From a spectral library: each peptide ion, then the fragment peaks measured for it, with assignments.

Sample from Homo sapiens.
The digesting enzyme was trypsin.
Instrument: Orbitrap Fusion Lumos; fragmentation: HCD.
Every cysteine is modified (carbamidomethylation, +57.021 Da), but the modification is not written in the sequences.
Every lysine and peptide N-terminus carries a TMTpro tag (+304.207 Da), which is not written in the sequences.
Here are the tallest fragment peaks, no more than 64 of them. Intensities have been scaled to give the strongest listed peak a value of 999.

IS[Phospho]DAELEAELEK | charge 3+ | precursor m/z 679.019
(110.071 45)
(120.080 107)
(178.394 73)
(178.400 125)
(197.128 57)
(201.086 96)
(212.102 96)
(215.138 61)
(230.169 69)
(243.133 131)
(294.693 81)
(305.214 96) (cleaved tag)
(341.145 105)
(388.287 48)
(392.246 49)
(401.716 47)
(409.207 46)
(418.297 53) (b1)
(448.288 137)
(451.319 999) (y1)
(452.774 117)
(458.760 46)
(491.314 71)
(494.293 72)
(507.748 44)
(547.776 52)
(550.834 47)
(552.821 77)
(556.782 83)
(562.351 64) (y2-H2O)
(564.403 245)
(580.362 358) (y2)
(588.378 106)
(602.346 52) (b3-H3PO4)
(605.357 232)
(623.840 50) (y8-H2O++)
(640.688 67)
(641.024 106)
(646.692 101)
(647.029 224)
(688.361 72)
(693.445 310) (y3)
(724.429 57)
(752.424 146)
(771.358 61) (b4)
(795.419 91)
(798.514 94)
(802.425 205) (b5-H3PO4)
(807.488 130)
(821.446 103)
(823.489 48)
(839.456 187)
(889.468 54)
(891.973 46)
(893.523 55) (y5)
(900.401 390) (b5)
(904.540 130)
(934.529 69)
(952.538 54)
(1013.485 88) (b6)
(1017.565 55)
(1035.576 314)
(1043.497 72)
(1045.555 46)
Probability: 0.99

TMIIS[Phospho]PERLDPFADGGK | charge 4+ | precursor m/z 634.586
(120.080 306) (immonium F)
(145.060 57) (int. DG-CO)
(173.055 90) (int. DG)
(178.394 51)
(178.401 46)
(183.148 62)
(187.071 57) (int. AD)
(194.647 57)
(217.133 92) (int. PF-CO)
(226.163 100) (y1++)
(230.169 66)
(245.128 47) (int. PF)
(254.674 130) (y2++)
(283.184 68) (y3++)
(305.214 107) (cleaved tag)
(340.698 48) (y4++)
(388.287 73)
(406.261 86) (b1)
(431.191 78) (int. DPFA)
(451.319 613) (y1)
(481.604 225)
(508.341 593) (y2)
(513.955 69)
(514.289 74)
(517.366 115)
(522.356 79)
(537.302 293) (b2)
(553.646 51)
(561.276 53)
(565.362 570) (y3)
(602.353 78)
(607.847 52) (b8-H3PO4++)
(611.313 136) (int. PERLD)
(622.390 45) (a3)
(630.450 89)
(650.386 390) (b3)
(656.835 71) (b8++)
(662.378 151) (y4-H2O)
(664.388 44) (b9-H3PO4++)
(666.364 71)
(680.389 477) (y4)
(712.896 70)
(721.902 999) (b10-H3PO4++)
(730.909 47)
(733.415 123) (y5-H2O)
(751.426 155) (y5)
(763.469 58) (b4)
(770.428 303) (b11-H3PO4++)
(770.890 691) (b10++)
(775.409 119)
(793.418 62)
(819.417 227) (b11++)
(829.965 171)
(832.490 234) (b5-H3PO4)
(843.962 339) (b12-H3PO4++)
(849.476 65)
(878.952 67)
(879.474 108) (b13-H3PO4++)
(892.950 207) (b12++)
(916.540 111)
(928.969 46)
(936.993 77) (b14-H3PO4++)
(986.547 49)
(1041.496 54)
Probability: 0.99

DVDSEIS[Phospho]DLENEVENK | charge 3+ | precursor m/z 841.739
(120.080 84)
(178.395 309)
(178.401 227)
(226.081 115) (int. EN-H2O)
(230.170 101)
(244.092 175) (int. EN)
(258.090 88)
(298.139 164)
(305.214 222) (cleaved tag)
(353.181 116)
(388.288 229)
(395.228 96)
(420.241 130) (b1)
(450.317 85)
(451.320 999) (y1)
(473.304 224)
(511.286 100)
(519.309 145) (b2)
(551.272 100)
(560.278 91)
(564.403 316)
(565.270 148)
(565.362 595) (y2)
(574.275 578)
(579.379 84)
(616.820 95)
(630.817 237)
(634.336 371) (b3)
(634.402 248)
(676.394 172) (y3-H2O)
(677.377 118) (y3-NH3)
(677.487 184)
(694.405 835) (y3)
(695.337 152)
(721.369 206) (b4)
(721.433 384)
(793.472 454) (y4)
(807.875 89)
(816.881 337)
(820.502 169)
(822.415 102) (a5)
(832.399 117) (b5-H2O)
(850.409 941) (b5)
(865.473 153)
(891.538 161)
(922.515 99) (y5)
(962.576 103)
(963.444 132)
(963.497 175) (b6)
(963.578 121)
(1032.513 106) (b7-H3PO4)
(1033.612 104)
(1036.557 163) (y6)
(1120.644 96)
(1121.646 109)
(1147.541 464) (b8-H3PO4)
(1165.597 88) (y7)
(1173.749 103)
(1245.518 110) (b8)
(1253.594 109)
(1260.625 154) (b9-H3PO4)
(1330.780 114)
(1351.568 96)
(1389.669 170) (b10-H3PO4)
Probability: 0.99

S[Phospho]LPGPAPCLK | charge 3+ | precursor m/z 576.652
(115.086 71)
(141.102 45) (int. PA-CO)
(155.081 49) (int. PG)
(167.081 58)
(169.097 32) (int. PA)
(178.396 33)
(230.095 233) (int. PC-CO)
(230.170 56)
(246.127 69)
(252.134 50) (int. PGP)
(258.090 394) (int. PC)
(271.174 75)
(280.165 118)
(295.176 44)
(305.214 80) (cleaved tag)
(306.693 73)
(321.200 90)
(323.171 81) (int. PGPA)
(341.678 41)
(362.111 115)
(362.721 148) (y3++)
(370.189 52)
(371.174 61) (int. PCL)
(374.235 157)
(388.225 66)
(388.288 46)
(404.283 47)
(410.746 33)
(411.247 916) (y4++)
(418.224 33)
(418.716 37)
(430.264 35)
(447.761 40)
(447.926 126)
(450.317 35)
(451.320 823) (y1)
(459.325 83)
(461.759 78)
(486.317 39)
(487.320 803) (b2-H3PO4)
(497.277 108)
(527.316 47)
(536.321 57)
(563.401 37)
(564.404 733) (y2)
(580.362 70)
(585.296 146) (b2)
(640.391 34)
(641.335 102)
(641.394 670) (b4-H3PO4)
(724.434 497) (y3)
(738.385 86)
(738.446 31) (b5-H3PO4)
(739.370 866) (b4)
(781.488 295)
(790.498 124)
(809.483 575) (b6-H3PO4)
(820.484 43)
(821.486 999) (y4)
(827.493 62)
(879.465 85) (a6)
(892.522 71) (y5)
(907.459 269) (b6)
(993.546 39)
Probability: 0.99

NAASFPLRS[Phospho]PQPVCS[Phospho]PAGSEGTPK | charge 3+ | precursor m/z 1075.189
(149.497 100)
(149.502 96)
(178.397 286)
(230.169 150)
(305.213 129) (cleaved tag)
(419.256 110) (b1)
(451.319 125) (y1)
(490.293 87) (b2)
(548.372 999) (y2)
(561.331 130) (b3)
(581.338 116) (b8++)
(615.849 324) (b9-H3PO4++)
(648.362 142) (b4)
(664.838 79) (b9++)
(706.441 192) (y4)
(728.404 106) (b11-H3PO4++)
(737.409 109)
(763.396 89)
(777.393 150) (b11++)
(795.431 236) (b5)
(817.471 56) (y5-H2O)
(826.465 107) (b13-H3PO4++)
(835.477 101) (y5)
(861.457 71)
(875.452 133) (b13++)
(922.511 55) (y6)
(940.990 183)
(944.474 67)
(944.804 167)
(949.997 139)
(950.810 74)
(973.862 77)
(979.534 338) (y7)
(985.538 82)
(985.870 166)
(989.978 259) (b15-H3PO4++)
(1003.865 122)
(1005.567 61) (b7)
(1006.524 97)
(1009.868 558)
(1012.191 256)
(1015.872 298)
(1026.557 102)
(1030.852 84)
(1036.524 182)
(1042.528 505) (precursor-H3PO4+++)
(1048.531 159)
(1069.522 75)
(1129.614 111) (y9-H2O)
(1147.625 491) (y9)
(1161.666 75) (b8)
(1162.086 56)
(1230.690 291) (b9-H3PO4)
(1285.670 130)
(1388.728 64)
(1425.722 56) (b10)
(1433.732 61)
(1434.234 126)
(1436.737 126)
(1443.242 84)
(1455.792 60) (b11-H3PO4)
(1554.787 64)
(1572.798 72) (y13-H3PO4)
(1797.911 68) (y15-H3PO4)
Probability: 0.99

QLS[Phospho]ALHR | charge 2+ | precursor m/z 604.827
(175.119 48) (y1)
(312.177 15) (y2)
(433.273 15) (b1)
(496.298 17) (y4)
(525.822 20)
(546.833 34)
(547.325 46)
(555.838 999) (precursor-H3PO4++)
(564.843 123)
(615.378 17) (b3-H3PO4)
(678.403 12) (y6-H3PO4)
(686.415 13) (b4-H3PO4)
(799.498 29) (b5-H3PO4)
(881.505 11)
(936.556 23) (b6-H3PO4)
(948.534 21)
(949.531 65)
(950.531 72)
(953.542 47)
(954.546 47)
(955.549 75)
Probability: 0.99